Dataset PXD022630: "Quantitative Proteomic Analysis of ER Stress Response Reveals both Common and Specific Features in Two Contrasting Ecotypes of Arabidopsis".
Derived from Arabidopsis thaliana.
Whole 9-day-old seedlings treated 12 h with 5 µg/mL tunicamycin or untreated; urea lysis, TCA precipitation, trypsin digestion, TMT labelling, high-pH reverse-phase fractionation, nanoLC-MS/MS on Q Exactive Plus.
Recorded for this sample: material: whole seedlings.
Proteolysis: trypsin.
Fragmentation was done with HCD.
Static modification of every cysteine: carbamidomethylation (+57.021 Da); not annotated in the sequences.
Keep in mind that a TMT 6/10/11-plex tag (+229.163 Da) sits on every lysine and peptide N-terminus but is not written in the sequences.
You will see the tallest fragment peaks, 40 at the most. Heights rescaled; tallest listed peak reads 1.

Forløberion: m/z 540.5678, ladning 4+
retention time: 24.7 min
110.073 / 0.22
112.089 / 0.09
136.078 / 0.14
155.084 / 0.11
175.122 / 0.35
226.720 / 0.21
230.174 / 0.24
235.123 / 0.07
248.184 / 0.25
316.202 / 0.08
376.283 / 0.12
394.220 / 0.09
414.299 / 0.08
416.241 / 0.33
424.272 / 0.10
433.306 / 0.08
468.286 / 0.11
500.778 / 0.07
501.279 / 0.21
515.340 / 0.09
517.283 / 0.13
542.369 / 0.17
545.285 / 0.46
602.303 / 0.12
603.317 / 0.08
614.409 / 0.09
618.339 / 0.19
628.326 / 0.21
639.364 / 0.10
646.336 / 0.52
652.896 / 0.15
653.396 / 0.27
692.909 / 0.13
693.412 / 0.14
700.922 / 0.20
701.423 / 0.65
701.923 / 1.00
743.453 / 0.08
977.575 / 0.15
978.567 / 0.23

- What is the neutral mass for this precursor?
  2158.242 Da, found by subtracting 1.00728 from the m/z and multiplying the difference by 4.

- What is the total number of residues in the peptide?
  Residues: 17.

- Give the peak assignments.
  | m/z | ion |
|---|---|
| 175.122 | y1 +R |
| 515.340 | y4 +NLL |
| 614.409 | y5 +V |
| 743.453 | y6 +E |
| 977.575 | y8 +PH |
| 700.922 | y12(2+) |
| 416.241 | b2 +AD |
| 545.285 | b3 +E |
| 646.336 | b4 +T |
| 628.326 | b4-18 |
| 618.339 | a4 |
| 424.272 | internal PGLR |
| 110.073 | immonium H |
| 112.089 | immonium R-17 |
| 230.174 | cleaved tag |

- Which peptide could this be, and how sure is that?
  ADETIPGLRPHEVNLLR, 99%

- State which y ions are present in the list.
  y1, y4, y5, y6, y8 and y12.